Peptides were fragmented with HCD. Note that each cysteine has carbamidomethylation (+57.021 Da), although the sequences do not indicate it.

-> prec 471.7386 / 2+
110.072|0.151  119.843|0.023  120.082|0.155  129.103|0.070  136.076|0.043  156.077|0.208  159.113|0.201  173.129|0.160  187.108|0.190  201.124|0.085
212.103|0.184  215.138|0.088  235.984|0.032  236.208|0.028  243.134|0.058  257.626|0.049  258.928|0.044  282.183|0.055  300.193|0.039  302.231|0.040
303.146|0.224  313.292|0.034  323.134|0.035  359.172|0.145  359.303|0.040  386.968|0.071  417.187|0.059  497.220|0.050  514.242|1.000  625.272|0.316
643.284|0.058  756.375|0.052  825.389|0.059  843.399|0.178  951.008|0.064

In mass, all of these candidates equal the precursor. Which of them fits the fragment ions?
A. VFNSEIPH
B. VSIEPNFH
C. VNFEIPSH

VSIEPNFH, option B. How many b and y ions match? 2 for A, 10 for B and 2 for C.

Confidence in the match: 99%
Interpreted peaks:
514.242 → y4+
625.272 → y5-H2O+
303.146 → y2+
156.077 → y1+
159.113 → a2+
187.108 → b2+
212.103 → internal PN
843.399 → y7+
173.129 → internal SI-CO
120.082 → imm F
110.072 → imm H
359.172 → internal PNF
215.138 → internal IE-CO
201.124 → internal SI
825.389 → y7-H2O+
417.187 → y3+
243.134 → internal IE
643.284 → y5+
282.183 → b3-H2O+
756.375 → y6+
497.220 → y4-NH3+
257.626 → y4++
300.193 → b3+